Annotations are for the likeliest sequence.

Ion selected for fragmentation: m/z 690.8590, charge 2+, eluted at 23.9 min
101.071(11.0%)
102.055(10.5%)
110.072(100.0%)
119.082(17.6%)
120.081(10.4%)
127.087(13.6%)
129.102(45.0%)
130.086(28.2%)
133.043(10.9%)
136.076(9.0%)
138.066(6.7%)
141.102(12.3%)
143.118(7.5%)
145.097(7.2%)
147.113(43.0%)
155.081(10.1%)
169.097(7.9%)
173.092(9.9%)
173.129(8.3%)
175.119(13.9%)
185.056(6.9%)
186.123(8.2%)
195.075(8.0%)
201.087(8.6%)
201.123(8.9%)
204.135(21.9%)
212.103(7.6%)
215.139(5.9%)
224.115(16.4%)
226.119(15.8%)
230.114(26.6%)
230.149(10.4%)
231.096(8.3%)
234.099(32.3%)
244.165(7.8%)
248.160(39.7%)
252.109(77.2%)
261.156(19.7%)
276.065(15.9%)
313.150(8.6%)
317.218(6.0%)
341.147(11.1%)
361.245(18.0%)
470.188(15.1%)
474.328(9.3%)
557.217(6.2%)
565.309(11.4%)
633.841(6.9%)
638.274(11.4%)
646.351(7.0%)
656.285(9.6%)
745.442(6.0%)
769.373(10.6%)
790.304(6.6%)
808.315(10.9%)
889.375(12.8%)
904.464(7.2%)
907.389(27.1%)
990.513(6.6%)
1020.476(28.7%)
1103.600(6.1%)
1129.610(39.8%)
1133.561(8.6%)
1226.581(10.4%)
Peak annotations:
ion	m/z
y1	147.113
y2	248.160
y3	361.245
y4	474.328
y10	1129.610
y10 2+	565.309
y11 2+	633.841
b3	252.109
b8	808.315
b9	907.389
b10	1020.476
b11	1133.561
y1-H2O	129.102
y1-NH3	130.086
y2-H2O	230.149
b3-H2O	234.099
b8-H2O	790.304
b9-H2O	889.375
a3	224.115
LT internal	215.139
PQ internal	226.119
PQD internal	341.147
PQDE internal	470.188
PQDES internal	557.217
PQDESV internal	656.285
imm(Q)	101.071
imm(E)	102.055
imm(H)	110.072
Candidate peptides:
  GGHPQDESVILTK, probability 99%
Mods: none
Formula: C59H97N17O21
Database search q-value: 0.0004
From protein: Gap junction beta-4 protein (Gjb4, Q02738)
Protein's organism: Mus musculus
Measured neutral mass: 1379.703 Da

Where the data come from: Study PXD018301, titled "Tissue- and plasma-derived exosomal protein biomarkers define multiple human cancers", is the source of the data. Species listed for the study: Homo sapiens and Mus musculus. Recorded for this sample: strain: 4T1 (breast cancer cell line); material: exosomes from cell culture supernatant; extract: sequential ultracentrifugation, tryptic digest. Digestion enzyme: trypsin. The data were collected using HCD fragmentation.